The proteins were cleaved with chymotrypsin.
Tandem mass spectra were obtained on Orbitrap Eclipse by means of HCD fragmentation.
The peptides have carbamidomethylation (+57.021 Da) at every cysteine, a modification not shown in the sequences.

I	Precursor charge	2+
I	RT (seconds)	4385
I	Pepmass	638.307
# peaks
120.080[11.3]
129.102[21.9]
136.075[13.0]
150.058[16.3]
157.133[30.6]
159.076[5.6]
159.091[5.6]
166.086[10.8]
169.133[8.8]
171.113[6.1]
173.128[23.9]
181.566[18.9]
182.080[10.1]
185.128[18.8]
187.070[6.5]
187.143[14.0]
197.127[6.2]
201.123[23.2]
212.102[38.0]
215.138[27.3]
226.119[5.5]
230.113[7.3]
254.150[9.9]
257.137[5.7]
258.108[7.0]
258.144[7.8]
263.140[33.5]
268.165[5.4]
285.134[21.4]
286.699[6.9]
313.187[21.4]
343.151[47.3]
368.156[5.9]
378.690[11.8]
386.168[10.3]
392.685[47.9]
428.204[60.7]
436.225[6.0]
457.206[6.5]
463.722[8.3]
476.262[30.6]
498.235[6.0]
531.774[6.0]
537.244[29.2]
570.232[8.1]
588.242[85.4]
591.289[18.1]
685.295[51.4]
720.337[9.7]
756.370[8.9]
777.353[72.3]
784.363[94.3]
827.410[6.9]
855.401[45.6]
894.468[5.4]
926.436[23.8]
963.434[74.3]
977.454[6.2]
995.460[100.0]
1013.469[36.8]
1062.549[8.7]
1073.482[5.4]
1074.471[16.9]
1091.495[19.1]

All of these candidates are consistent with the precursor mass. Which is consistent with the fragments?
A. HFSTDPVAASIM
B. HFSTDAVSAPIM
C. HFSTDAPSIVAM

Choice A, HFSTDPVAASIM. Matched fragment ions of the b and y series: 13 for A, 5 for B and 3 for C.

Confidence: high
Explained peaks: 120.080 is immonium F | 150.058 is y1+ | 159.076 is AS internal | 169.133 is PV-CO internal | 171.113 is VA internal | 173.128 is SI-CO internal | 197.127 is PV internal | 201.123 is SI internal | 212.102 is AAS-H2O internal | 230.113 is AAS internal | 257.137 is a2+ | 263.140 is y2+ | 268.165 is PVA internal | 285.134 is b2+ | 343.151 is b6++ | 392.685 is b7++ | 428.204 is b8++ | 463.722 is b9++ | 498.235 is b10-H2O++ | 570.232 is b5-H2O+ | 588.242 is b5+ | 685.295 is b6+ | 756.370 is a7+ | 784.363 is b7+ | 827.410 is a8+ | 855.401 is b8+ | 926.436 is b9+ | 995.460 is b10-H2O+ | 1013.469 is b10+